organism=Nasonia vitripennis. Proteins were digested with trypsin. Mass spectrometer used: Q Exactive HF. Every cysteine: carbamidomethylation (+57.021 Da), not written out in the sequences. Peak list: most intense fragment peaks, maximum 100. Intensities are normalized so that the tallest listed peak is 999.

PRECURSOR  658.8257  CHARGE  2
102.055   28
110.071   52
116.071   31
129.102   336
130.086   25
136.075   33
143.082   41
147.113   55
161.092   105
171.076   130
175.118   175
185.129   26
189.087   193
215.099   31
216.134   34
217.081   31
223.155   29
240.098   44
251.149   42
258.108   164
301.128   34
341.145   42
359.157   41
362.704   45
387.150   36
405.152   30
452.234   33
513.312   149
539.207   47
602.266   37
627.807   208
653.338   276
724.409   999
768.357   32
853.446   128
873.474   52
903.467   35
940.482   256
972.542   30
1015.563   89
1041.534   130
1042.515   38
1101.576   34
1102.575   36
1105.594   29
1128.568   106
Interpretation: STSTSEPNPQIR
Certainty: 99%
Modifications: none
Precursor mass error: +0.0 ppm
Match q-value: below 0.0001
Protein match: Uncharacterized protein (A0A7M7R498)
Location: 6-17
Protein's organism: Nasonia vitripennis
Measured neutral mass: 1315.637 Da
Stretches of unproven order: S1-T2, P7-N8, P9-I11
Peaks accounted for: 724.41 = y6+, 940.48 = y8+, 189.09 = b2+, 175.12 = y1+, 258.11 = b3-H2O+, 513.31 = y4+, 171.08 = b2-H2O+, 1041.53 = y9+, 853.45 = y7+, 1128.57 = y10+, 161.09 = a2+, 362.70 = y6++, 341.15 = EPN internal, 359.16 = b4-H2O+, 217.08 = SE internal, 102.06 = immonium E